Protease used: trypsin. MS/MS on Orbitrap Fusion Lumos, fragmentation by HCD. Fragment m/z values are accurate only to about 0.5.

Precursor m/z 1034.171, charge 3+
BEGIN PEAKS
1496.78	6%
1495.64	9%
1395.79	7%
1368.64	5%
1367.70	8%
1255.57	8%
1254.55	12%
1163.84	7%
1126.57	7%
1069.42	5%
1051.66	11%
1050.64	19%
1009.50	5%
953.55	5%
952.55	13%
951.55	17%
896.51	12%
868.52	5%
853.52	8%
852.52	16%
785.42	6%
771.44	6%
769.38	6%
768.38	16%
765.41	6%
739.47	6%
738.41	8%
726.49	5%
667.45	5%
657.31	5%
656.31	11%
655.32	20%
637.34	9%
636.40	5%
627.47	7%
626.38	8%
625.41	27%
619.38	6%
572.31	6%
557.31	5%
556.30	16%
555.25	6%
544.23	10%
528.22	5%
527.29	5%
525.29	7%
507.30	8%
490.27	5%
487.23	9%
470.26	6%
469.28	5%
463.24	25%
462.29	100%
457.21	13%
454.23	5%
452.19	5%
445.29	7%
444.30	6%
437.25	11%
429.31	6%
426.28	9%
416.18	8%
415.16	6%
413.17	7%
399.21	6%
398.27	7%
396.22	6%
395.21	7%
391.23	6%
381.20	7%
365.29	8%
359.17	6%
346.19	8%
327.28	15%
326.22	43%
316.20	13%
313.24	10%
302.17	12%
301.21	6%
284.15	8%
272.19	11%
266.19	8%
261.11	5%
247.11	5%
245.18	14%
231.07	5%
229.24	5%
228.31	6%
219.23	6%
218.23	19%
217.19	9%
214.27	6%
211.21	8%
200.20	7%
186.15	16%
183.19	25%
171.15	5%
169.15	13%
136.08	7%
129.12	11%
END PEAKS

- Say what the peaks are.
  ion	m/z
y1-18	129.12
imm Y	136.08
b2-17	169.15
b2	186.15
y2-18	200.20
y2	218.23
b3-17	284.15
b3	301.21
y3	365.29
b4-18	398.27
b4	416.18
y4-18	444.30
y4-17	445.29
y4	462.29
y4 M+1	463.24
b5-18	469.28
b5-17	470.26
b5	487.23
a6	572.31
y5	625.41
y5 M+1	626.38
y6	738.41
y7	852.52
y8	951.55
y8 M+1	952.55
y9	1050.64
y9 M+1	1051.66
b10	1126.57
b11	1254.55
b11 M+1	1255.57
b12	1367.70
y12	1395.79
b13	1495.64
b13 M+1	1496.78

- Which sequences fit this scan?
  - GQDDAIMEEHQIQPIDMVVVNLYPFAQ | 99%

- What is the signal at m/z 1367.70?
  m/z 1367.70 is identified as b12, representing the first 12 residues (GQDDAIMEEHQI), charge 1+.

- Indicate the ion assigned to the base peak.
  The peak at m/z 462.29 is y4: the last 4 residues (PFAQ), charge 1+.

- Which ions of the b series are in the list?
  b2, b3, b4, b5, b10, b11, b12 and b13.

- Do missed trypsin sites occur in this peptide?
  No missed sites.